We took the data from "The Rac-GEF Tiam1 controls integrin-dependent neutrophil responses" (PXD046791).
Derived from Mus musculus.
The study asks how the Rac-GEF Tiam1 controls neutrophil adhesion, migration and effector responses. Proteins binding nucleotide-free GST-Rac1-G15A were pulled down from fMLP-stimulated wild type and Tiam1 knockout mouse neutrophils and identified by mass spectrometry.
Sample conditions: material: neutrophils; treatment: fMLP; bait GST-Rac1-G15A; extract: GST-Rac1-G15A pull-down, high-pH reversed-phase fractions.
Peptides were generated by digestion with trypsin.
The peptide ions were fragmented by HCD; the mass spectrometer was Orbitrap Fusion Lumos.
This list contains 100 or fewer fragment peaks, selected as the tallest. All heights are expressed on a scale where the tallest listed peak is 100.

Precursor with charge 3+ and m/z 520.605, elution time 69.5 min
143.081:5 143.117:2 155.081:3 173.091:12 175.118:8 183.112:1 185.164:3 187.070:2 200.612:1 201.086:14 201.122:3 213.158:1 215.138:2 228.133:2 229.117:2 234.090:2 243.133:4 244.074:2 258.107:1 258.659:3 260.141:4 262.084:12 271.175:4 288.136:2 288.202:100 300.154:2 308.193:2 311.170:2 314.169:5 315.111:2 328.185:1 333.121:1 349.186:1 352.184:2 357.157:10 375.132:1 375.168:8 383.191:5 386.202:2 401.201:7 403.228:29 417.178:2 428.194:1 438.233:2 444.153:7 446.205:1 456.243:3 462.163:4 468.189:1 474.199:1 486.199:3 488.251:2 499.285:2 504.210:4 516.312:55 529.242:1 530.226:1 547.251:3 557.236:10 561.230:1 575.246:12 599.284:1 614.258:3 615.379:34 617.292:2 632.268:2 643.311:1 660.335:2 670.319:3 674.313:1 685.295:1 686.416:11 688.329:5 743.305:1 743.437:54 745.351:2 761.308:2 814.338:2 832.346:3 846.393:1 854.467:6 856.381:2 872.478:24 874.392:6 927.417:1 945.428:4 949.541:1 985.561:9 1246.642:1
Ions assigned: no ion series assigned
Best match: no reliable match
Measured neutral mass: 1558.793 Da